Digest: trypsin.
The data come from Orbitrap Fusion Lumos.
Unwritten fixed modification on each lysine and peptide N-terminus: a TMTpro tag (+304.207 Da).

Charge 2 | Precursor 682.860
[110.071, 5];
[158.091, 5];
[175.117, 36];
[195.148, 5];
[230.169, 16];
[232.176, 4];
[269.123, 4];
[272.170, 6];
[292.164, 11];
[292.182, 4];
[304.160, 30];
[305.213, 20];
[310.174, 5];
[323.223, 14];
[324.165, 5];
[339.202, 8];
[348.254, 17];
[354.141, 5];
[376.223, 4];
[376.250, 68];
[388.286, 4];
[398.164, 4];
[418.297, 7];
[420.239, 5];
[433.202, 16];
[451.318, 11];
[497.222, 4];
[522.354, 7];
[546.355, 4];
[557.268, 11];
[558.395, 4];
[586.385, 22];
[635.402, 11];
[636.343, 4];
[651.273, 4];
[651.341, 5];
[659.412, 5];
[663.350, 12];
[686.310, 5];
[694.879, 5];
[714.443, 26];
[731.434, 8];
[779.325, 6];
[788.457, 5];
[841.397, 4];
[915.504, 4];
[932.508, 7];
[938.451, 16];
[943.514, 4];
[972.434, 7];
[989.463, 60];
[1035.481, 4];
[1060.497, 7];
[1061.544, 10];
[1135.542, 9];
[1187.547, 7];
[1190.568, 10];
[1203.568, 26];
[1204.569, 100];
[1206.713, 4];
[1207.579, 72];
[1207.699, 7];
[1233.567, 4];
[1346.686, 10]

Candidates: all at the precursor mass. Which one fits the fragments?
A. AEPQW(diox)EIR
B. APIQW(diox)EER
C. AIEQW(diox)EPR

APIQW(diox)EER, listed as B. Matched fragment ions of the b and y series: 3 for A, 11 for B and 4 for C.

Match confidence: 90%
Identified fragments: 158.091 (y1-NH3); 175.117 (y1); 304.160 (y2); 305.213 (intact tag); 339.202 (int PIQ); 348.254 (a1); 376.250 (b1); 433.202 (y3); 557.268 (int PIQW(diox)); 558.395 (a3); 586.385 (b3); 651.273 (y4); 686.310 (int PIQW(diox)E); 714.443 (b4); 779.325 (y5); 932.508 (b5); 972.434 (y7-NH3); 989.463 (y7); 1061.544 (b6)